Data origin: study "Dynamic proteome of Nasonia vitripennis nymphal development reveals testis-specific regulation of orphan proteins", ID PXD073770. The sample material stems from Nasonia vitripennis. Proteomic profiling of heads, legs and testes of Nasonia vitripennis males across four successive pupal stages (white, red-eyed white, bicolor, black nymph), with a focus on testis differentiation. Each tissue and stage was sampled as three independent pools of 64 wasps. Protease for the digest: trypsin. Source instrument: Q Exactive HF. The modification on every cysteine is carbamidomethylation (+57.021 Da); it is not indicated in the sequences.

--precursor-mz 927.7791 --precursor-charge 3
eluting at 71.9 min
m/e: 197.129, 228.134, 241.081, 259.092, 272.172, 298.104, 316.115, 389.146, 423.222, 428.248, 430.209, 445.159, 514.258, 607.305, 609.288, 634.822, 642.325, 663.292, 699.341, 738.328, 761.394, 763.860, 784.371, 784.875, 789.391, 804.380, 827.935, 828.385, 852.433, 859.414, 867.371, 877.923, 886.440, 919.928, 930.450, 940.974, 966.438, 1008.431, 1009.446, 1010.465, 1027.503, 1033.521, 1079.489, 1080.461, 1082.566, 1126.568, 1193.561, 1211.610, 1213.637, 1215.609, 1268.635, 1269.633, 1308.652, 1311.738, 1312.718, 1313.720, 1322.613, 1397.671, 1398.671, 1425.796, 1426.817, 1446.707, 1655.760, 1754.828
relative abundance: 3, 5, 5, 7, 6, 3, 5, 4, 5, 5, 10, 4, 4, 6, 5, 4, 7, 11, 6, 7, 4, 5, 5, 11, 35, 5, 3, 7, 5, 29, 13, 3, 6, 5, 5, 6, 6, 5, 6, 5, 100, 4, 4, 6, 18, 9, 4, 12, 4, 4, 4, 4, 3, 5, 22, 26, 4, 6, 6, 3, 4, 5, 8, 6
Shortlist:
  LLDHYFPPVEGEEEVPAPVSADENK (confidence 0.99)
Modifications: none
Elemental formula: C125H185N29O43
Theoretical neutral mass: 2780.3181 Da
Precursor error: -0.9 ppm
Bonds covered: 13 of 24
Order not shown by the fragments: L1-Y5, P8-V9, P18-V19, S20-K25
Matched peaks:
663.292 → y6
859.414 → y8
430.209 → y8++
930.450 → y9
1027.503 → y10
514.258 → y10++
1126.568 → y11
642.325 → b5
789.391 → b6
886.440 → b7
1082.566 → b9
1211.610 → b10
1268.635 → b11
634.822 → b11++
1397.671 → b12
699.341 → b12++
763.860 → b13++
1655.760 → b14
828.385 → b14++
1754.828 → b15
877.923 → b15++
1010.465 → y10-NH3
761.394 → a6
197.129 → int(PV)
241.081 → int(EE-H2O)
259.092 → int(EE)
298.104 → int(EGE-H2O)
316.115 → int(EGE)
423.222 → int(PPVE)
445.159 → int(EGEE)
609.288 → int(PPVEGE)
1269.633 → b11 13C
1398.671 → b12 13C